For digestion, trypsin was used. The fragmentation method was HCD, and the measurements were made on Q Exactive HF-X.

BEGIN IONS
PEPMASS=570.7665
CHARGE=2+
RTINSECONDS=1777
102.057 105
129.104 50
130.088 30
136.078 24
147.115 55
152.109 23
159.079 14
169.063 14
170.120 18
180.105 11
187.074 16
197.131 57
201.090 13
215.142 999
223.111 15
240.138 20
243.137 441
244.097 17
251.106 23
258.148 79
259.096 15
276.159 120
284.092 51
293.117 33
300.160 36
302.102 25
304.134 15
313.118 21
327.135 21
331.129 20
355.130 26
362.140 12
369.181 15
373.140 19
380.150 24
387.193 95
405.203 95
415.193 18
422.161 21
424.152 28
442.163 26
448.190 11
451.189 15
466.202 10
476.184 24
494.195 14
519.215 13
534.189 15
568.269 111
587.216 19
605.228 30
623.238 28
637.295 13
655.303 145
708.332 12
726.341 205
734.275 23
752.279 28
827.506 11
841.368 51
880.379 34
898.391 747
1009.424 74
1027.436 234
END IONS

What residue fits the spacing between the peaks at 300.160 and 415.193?
The gap equals 115.033 and corresponds to aspartate (D), which has a residue mass of 115.027.

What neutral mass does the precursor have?
1139.518 Da, i.e. (m/z − 1.00728) × 2.

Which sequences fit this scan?
LEGDASYEEK
Certainty: very high

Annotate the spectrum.
102.057  imm(E)
129.104  y1-H2O
130.088  y1-NH3
136.078  imm(Y)
147.115  y1
159.079  internal-AS
169.063  internal-EG-H2O
187.074  internal-EG
215.142  a2
223.111  internal-SY-CO
243.137  b2
244.097  internal-GDA
251.106  internal-SY
258.148  y2-H2O
259.096  internal-EE
276.159  y2
284.092  internal-EGD-H2O
293.117  internal-YE
300.160  b3
302.102  internal-EGD
331.129  internal-GDAS
362.140  internal-SYE-H2O
373.140  internal-EGDA
380.150  internal-SYE
387.193  y3-H2O
405.203  y3
415.193  b4
422.161  internal-YEE
451.189  internal-ASYE
568.269  y4
637.295  y5-H2O
655.303  y5
708.332  y6-H2O
726.341  y6
841.368  y7
880.379  y8-H2O
898.391  y8
1009.424  y9-H2O
1027.436  y9

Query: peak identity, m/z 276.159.
m/z 276.159 is identified as y2, representing the last 2 residues (EK), charge 1+.

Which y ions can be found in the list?
y1, y2, y3, y4, y5, y6, y7, y8 and y9.